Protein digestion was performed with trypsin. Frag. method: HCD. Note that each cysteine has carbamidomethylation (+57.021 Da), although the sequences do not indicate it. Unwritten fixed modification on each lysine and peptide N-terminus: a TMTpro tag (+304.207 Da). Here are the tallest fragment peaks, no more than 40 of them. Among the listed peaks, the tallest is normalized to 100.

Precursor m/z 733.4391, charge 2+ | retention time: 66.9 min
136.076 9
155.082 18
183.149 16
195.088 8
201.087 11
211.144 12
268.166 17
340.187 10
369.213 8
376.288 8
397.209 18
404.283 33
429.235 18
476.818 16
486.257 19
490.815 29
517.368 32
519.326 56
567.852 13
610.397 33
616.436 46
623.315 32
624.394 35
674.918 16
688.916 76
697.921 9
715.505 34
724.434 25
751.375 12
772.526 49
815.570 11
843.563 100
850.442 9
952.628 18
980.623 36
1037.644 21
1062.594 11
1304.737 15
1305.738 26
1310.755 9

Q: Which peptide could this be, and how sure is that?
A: VLVVGAHGPLEA 0.99

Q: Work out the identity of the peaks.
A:
| m/z | ion |
|---|---|
| 155.082 | internal GP |
| 183.149 | internal PL-CO |
| 195.088 | internal HG |
| 201.087 | y2-H2O |
| 211.144 | internal PL |
| 268.166 | internal GPL |
| 340.187 | internal PLE |
| 376.288 | a1 |
| 397.209 | internal GPLE |
| 404.283 | b1 |
| 429.235 | y4 |
| 486.257 | y5 |
| 490.815 | b7++ |
| 517.368 | b2 |
| 519.326 | b8++ |
| 567.852 | b9++ |
| 616.436 | b3 |
| 623.315 | y6 |
| 624.394 | b10++ |
| 688.916 | b11++ |
| 715.505 | b4 |
| 724.434 | prec-H2O++ |
| 751.375 | y8 |
| 772.526 | b5 |
| 815.570 | a6 |
| 843.563 | b6 |
| 850.442 | y9 |
| 952.628 | a7 |
| 980.623 | b7 |
| 1037.644 | b8 |
| 1062.594 | y11 |

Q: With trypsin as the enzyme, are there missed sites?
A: It has none.

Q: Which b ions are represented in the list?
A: b1, b2, b3, b4, b5, b6, b7, b8, b9, b10 and b11.